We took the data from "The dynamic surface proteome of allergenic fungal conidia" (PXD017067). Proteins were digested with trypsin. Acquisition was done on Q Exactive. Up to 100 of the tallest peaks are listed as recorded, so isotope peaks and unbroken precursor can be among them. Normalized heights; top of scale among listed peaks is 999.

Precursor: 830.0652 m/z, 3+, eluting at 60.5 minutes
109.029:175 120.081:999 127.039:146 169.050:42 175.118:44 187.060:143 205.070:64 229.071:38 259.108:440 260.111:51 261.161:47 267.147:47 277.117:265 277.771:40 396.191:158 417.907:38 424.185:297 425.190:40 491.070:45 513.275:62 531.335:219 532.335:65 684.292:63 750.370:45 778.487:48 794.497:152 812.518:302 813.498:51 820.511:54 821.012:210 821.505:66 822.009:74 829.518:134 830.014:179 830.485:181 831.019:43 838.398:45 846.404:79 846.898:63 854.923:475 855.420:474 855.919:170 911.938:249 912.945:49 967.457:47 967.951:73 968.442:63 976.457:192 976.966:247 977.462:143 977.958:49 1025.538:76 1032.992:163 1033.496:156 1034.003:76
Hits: {"[+42.0106]-SFFIENPNVGNSDHLEDSRIR": "90%"}
PTMs: acetylation on the N-terminus; Chemical formula: C107H162N32O37; Matched intensity: 68%; Bonds covered: 8 of 20; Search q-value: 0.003; Protein match: Phospho-2-dehydro-3-deoxyheptonate aldolase (AFUA_1G02110, Q4WKK9); Position in protein: 2-22; Residues the ladder does not order: S1-F2, P7-D13, H14-D17, S18-I20
Explained peaks: y1 (175.118), y4 (531.335), y8 (1025.538), y8++ (513.275), y15++ (854.923), y16++ (911.938), y17++ (976.457), y18++ (1032.992), b2 (277.117), b3 (424.185), y15-NH3++ (846.404), y17-H2O++ (967.457), y17-NH3++ (967.951), b2-H2O (259.108), a3 (396.191), int(FI) (261.161), imm F (120.081), b2-H2O iso1 (260.111), b3 iso1 (425.190), y4 iso1 (532.335), y15-NH3++ iso1 (846.898), y15++ iso1 (855.420), y15++ iso2 (855.919), y17++ iso1 (976.966), y17++ iso2 (977.462), y17++ iso3 (977.958), y18++ iso1 (1033.496), y18++ iso2 (1034.003)